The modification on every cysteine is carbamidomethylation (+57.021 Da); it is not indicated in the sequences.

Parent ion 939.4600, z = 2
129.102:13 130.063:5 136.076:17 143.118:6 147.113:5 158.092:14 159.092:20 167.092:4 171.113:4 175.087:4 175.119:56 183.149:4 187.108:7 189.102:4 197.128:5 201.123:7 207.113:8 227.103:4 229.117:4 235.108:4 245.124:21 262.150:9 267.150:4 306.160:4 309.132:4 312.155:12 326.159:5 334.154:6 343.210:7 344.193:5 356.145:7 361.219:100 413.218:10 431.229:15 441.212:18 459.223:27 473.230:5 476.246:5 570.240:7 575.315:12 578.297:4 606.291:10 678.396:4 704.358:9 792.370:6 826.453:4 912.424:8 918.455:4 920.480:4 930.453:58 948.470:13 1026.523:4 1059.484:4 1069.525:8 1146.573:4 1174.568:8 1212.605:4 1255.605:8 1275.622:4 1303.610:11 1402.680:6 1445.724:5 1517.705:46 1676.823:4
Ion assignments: y1-NH3+ at 158.092, immonium W at 159.092, y1+ at 175.119, internal VS at 187.108, a2+ at 197.128, internal LS at 201.123, b2-H2O+ at 207.113, internal PE at 227.103, internal EV at 229.117, internal SF at 235.108, y2-NH3+ at 245.124, y2+ at 262.150, internal FW-CO at 306.160, b3+ at 312.155, internal FW at 334.154, y3-H2O+ at 343.210, y3-NH3+ at 344.193, internal PEE at 356.145, y3+ at 361.219, a4+ at 431.229, b4-H2O+ at 441.212, b4+ at 459.223, y4+ at 476.246, internal PEEVD at 570.240, y5+ at 575.315, a5+ at 578.297, b5+ at 606.291, y6+ at 704.358, b6+ at 792.370, a7+ at 920.480, y8+ at 930.453, b7+ at 948.470, y9-NH3+ at 1069.525, a9+ at 1146.573, b9+ at 1174.568, y10-NH3+ at 1255.605, a10+ at 1275.622, b10+ at 1303.610, b11+ at 1402.680, b12+ at 1517.705
Rank 1: (-17.03)-QLSFFWRPEEVDVSR
P(correct): 0.99
Alternatives: none in contention
Precursor mass error: -2.8 ppm
Intensity explained: 81%
Bonds covered: 11 of 14
Taxon: Escherichia coli
Measured neutral mass: 1876.905 Da

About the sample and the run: The origin of the sample is Escherichia coli. Digestion enzyme: trypsin. Fragmentation: HCD; instrument: Q Exactive.